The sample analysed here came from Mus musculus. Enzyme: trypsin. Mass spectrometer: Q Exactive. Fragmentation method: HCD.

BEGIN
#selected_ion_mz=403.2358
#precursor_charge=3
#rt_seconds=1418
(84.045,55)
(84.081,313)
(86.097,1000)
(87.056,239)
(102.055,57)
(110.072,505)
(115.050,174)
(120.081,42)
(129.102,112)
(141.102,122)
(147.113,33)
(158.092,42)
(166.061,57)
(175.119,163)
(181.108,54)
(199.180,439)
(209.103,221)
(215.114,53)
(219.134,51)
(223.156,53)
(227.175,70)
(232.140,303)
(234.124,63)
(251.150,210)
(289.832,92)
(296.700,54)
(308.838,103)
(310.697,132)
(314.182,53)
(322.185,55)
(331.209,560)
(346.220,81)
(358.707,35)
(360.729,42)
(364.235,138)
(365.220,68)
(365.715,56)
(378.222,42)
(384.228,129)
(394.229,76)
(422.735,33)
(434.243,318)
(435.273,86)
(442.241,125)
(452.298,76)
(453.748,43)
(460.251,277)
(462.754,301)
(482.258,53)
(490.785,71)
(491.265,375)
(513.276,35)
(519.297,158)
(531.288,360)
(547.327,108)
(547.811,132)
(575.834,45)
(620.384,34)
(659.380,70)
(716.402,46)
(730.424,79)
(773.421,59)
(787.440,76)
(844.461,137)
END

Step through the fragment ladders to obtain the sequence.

Given a precursor m/z of 403.2358 and a charge of 3+, the neutral mass equals 1206.686 Da.

The y ions, taken from the C-terminus, build up from water plus a proton (19.018):
y1 175.119: +156.101 = R
y2 232.140: +57.021 = G
y3 331.209: +99.069 = V
y4 460.251: +129.042 = E
y5 531.288: +71.037 = A
y 773.421: +242.133 = a gap consistent with E + L/I, or K + N
y 844.461: +71.040 = A
The whole peptide (MH+) lies 363.23 above the last y ion, matching a gap, left open

The b series is read from the N-terminus and starts from a proton (1.007):
b2 227.175: +226.168 = a mass that would fit L/I + L/I
b3 364.235: +137.060 = H
b4 435.273: +71.038 = A

Together the steps give <226.168>HA<242.133>AEVGR, with each open stretch written as its mass.

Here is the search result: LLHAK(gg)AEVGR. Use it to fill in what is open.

LL accounts for the 226.168 gap (calc. 226.168).
K(gg) accounts for the 242.133 gap (calc. 242.138).
The peptide's calculated mass is 1206.683 Da.

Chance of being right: 99%
What each peak is:
| m/z | ion |
|---|---|
| 84.045 | imm. E-H2O |
| 86.097 | imm. L/I |
| 102.055 | imm. E |
| 110.072 | imm. H |
| 158.092 | y1-NH3 |
| 175.119 | y1 |
| 181.108 | internal HA-CO |
| 199.180 | a2 |
| 209.103 | internal HA |
| 215.114 | y2-NH3 |
| 223.156 | internal LH-CO |
| 227.175 | b2 |
| 232.140 | y2 |
| 251.150 | internal LH |
| 314.182 | y3-NH3 |
| 322.185 | internal LHA |
| 331.209 | y3 |
| 346.220 | b3-H2O |
| 364.235 | b3 |
| 422.735 | y7 2+ |
| 435.273 | b4 |
| 442.241 | y4-H2O |
| 460.251 | y4 |
| 482.258 | y8-H2O 2+ |
| 491.265 | y8 2+ |
| 513.276 | y5-H2O |
| 531.288 | y5 |
| 547.811 | y9 2+ |
| 773.421 | y6 |
| 844.461 | y7 |